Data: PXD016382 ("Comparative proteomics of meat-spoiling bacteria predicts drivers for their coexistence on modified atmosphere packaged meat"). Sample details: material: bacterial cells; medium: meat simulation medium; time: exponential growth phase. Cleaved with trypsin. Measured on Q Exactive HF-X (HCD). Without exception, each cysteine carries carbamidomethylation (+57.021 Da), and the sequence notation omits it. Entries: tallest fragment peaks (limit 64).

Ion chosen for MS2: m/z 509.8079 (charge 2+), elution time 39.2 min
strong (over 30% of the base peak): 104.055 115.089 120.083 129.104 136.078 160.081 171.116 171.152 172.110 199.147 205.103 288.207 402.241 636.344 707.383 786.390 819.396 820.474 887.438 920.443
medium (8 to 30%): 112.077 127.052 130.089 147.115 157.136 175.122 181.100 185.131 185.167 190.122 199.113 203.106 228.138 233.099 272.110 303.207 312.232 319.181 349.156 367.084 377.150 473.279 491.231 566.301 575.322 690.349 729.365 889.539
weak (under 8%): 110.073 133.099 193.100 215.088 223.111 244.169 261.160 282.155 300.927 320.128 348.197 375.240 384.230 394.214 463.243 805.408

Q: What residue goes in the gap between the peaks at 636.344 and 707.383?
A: Measured gap 71.039 versus residue mass 71.037: a match to alanine (A).

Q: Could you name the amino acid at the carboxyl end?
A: Lysine (K)

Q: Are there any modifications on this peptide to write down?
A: No, none to report.

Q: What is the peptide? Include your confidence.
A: VVLAYAPSAK
Match probability: 0.99

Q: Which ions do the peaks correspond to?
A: 147.115 (y1), 402.241 (y4), 473.279 (y5), 636.344 (y6), 707.383 (y7), 820.474 (y8), 199.147 (b2), 312.232 (b3), 129.104 (y1-H2O), 130.089 (y1-NH3), 384.230 (y4-H2O), 228.138 (y5-H2O++), 690.349 (y7-NH3), 171.152 (a2), 348.197 (internal-LAY), 136.078 (imm(Y))

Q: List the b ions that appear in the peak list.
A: b2 and b3.

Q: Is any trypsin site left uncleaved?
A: No missed sites.